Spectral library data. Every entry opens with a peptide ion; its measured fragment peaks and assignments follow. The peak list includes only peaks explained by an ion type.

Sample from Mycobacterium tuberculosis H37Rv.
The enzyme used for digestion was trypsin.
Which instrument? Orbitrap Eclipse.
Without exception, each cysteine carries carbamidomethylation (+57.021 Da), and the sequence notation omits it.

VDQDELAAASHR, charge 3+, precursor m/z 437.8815
110.0710: 12 <imm(H)>,
157.1333: 6 <int. LA-CO>,
158.0920: 9 <y1-NH3+>,
175.1187: 41 <y1+>,
185.1287: 5 <int. LA>,
187.1074: 14 <a2+>,
200.1085: 3 <y3++>,
215.1024: 9 <b2+>,
217.0823: 7 <int. DE-CO>,
225.0984: 7 <int. SH>,
227.0660: 13 <int. DE-H2O>,
235.6270: 7 <y4++>,
244.0929: 26 <int. DQ>,
245.0766: 17 <int. DE>,
271.1457: 7 <y5++>,
295.1509: 7 <y2-NH3+>,
306.6638: 4 <y6++>,
312.1780: 11 <y2+>,
355.1255: 5 <int. QDE-H2O>,
358.1615: 9 <int. DEL>,
359.1202: 15 <int. DQD>,
373.1370: 6 <int. QDE>,
382.1849: 6 <y3-NH3+>,
399.2099: 33 <y3+>,
418.7201: 3 <y8-H2O++>,
453.2202: 5 <y4-NH3+>,
458.1876: 4 <b4+>,
470.2478: 57 <y4+>,
488.1632: 11 <int. DQDE>,
523.2751: 4 <y5-H2O+>,
524.2599: 5 <y5-NH3+>,
540.2595: 9 <y10-H2O++>,
541.2845: 99 <y5+>,
587.2343: 6 <b5+>,
595.2954: 7 <y6-NH3+>,
612.3219: 100 <y6+>,
725.4058: 39 <y7+>,
836.4342: 5 <y8-H2O+>,
854.4475: 19 <y8+>,
969.4723: 23 <y9+>
Est. probability: 99%

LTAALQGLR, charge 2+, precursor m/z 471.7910
158.0924: 9 <y1-NH3+>,
175.1191: 36 <y1+>,
187.1442: 23 <a2+>,
197.1285: 23 <b2-H2O+>,
215.1391: 10 <b2+>,
244.1307: 4 <int. TAA>,
268.1660: 14 <b3-H2O+>,
328.1999: 3 <y3-NH3+>,
345.2253: 12 <y3+>,
357.2126: 3 <b4+>,
455.2753: 3 <y4-H2O+>,
456.2579: 5 <y4-NH3+>,
569.3443: 3 <y5-NH3+>,
586.3698: 27 <y5+>,
657.4064: 38 <y6+>,
728.4443: 100 <y7+>,
829.4926: 34 <y8+>
Est. probability: 99%

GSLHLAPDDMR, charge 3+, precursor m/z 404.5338
110.0711: 44 <imm(H)>,
158.0925: 22 <y1-NH3+>,
175.1192: 98 <y1+>,
289.1361: 4 <y2-NH3+>,
306.1607: 100 <y2+>,
317.1382: 12 <y5++>,
328.1129: 7 <int. PDD>,
338.1845: 9 <int. SLH>,
364.2390: 5 <int. LHL>,
367.2108: 11 <a4+>,
387.2012: 14 <b8-H2O++>,
395.2068: 12 <b4+>,
421.1908: 19 <y3+>,
480.2932: 12 <a5+>,
508.2877: 6 <b5+>,
536.2170: 31 <y4+>,
551.3333: 7 <a6+>,
579.3270: 12 <b6+>,
633.2715: 27 <y5+>,
817.3921: 10 <y7+>
Est. probability: 99%

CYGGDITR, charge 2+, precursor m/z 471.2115
133.0423: 15 <a1+>,
136.0751: 18 <imm(Y)>,
157.1079: 5 <y1-H2O+>,
158.0920: 17 <y1-NH3+>,
175.1186: 44 <y1+>,
259.1391: 7 <y2-NH3+>,
276.1696: 9 <y2+>,
296.1059: 68 <a2+>,
389.2513: 29 <y3+>,
504.2805: 7 <y4+>,
561.2985: 17 <y5+>,
618.3209: 100 <y6+>,
781.3874: 27 <y7+>
Est. probability: 99%

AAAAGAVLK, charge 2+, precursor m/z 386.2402
115.0865: 100 <a2+>,
129.1021: 68 <y1-H2O+>,
130.0863: 22 <y1-NH3+>,
143.0815: 65 <b2+>,
147.1134: 35 <y1+>,
214.1195: 14 <b3+>,
242.1870: 22 <y2-H2O+>,
244.1659: 59 <y5++>,
260.1965: 36 <y2+>,
271.1750: 14 <y6-NH3++>,
359.2674: 21 <y3+>,
377.2413: 30 <parent-H2O++>,
413.2214: 15 <b6+>,
487.3252: 27 <y5+>,
558.3607: 38 <y6+>,
629.4024: 43 <y7+>
Est. probability: 99%